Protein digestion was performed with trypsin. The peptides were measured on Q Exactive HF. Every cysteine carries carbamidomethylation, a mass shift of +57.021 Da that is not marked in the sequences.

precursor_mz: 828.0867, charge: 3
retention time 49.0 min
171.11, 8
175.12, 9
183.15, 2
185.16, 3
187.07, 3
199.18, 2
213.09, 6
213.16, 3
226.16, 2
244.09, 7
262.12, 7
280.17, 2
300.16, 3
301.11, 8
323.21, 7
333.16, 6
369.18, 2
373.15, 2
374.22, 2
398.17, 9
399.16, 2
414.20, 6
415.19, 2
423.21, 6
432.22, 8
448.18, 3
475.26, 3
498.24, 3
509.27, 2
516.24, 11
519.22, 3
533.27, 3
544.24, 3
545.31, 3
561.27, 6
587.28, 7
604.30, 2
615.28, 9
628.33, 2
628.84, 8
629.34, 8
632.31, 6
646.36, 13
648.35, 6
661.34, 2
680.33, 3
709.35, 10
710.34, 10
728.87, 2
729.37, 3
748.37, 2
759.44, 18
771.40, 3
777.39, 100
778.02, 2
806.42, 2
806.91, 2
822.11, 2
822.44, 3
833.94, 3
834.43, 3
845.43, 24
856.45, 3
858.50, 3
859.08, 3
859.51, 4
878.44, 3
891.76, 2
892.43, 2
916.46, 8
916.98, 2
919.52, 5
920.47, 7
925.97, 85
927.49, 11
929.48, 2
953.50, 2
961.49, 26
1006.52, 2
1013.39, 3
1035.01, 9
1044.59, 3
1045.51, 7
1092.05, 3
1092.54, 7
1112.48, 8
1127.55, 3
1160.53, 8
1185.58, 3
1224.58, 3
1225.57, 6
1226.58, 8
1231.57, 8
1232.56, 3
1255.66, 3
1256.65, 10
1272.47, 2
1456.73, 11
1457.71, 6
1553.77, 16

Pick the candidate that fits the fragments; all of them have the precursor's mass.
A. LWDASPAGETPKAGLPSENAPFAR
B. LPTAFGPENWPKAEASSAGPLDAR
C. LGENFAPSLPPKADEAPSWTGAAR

C; LGENFAPSLPPKADEAPSWTGAAR.

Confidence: 99%
Ions assigned: {"y15^2+": 777.39, "y18^2+": 925.97, "y19^2+": 961.49, "y8": 845.43, "y15": 1553.77, "y14": 1456.73, "y1": 175.12, "y20^2+": 1035.01, "b6-NH3": 615.28, "y9": 916.46, "b2": 171.11, "y11": 1160.53, "int. GEN": 301.11, "y12": 1231.57, "y10": 1045.51, "int. EN": 244.09, "int. NF": 262.12, "int. PPK": 323.21, "b4": 414.20, "b5": 561.27, "int. NFA": 333.16, "b6": 632.31, "y8^2+": 423.21, "y16^2+": 833.94, "b7": 729.37, "int. GE": 187.07, "y13^2+": 680.33, "b5-NH3": 544.24, "y21^2+": 1092.05, "b3": 300.16, "int. GENF": 448.18, "y5": 475.26, "a5": 533.27, "y14^2+": 728.87, "int. PPKAD": 509.27, "y4": 374.22, "y7": 748.37, "int. PK": 226.16, "y18-H2O^2+": 916.98, "b9": 929.48, "y6": 661.34}
Further peaks fit a co-eluting peptide: SSSSVEKNYELPDGQVITIGAER, charge 3, m/z 827.08; its peaks: y4 432.22, y6 646.36, y7 759.44, y8 858.50, b11 1224.58, y12 1255.66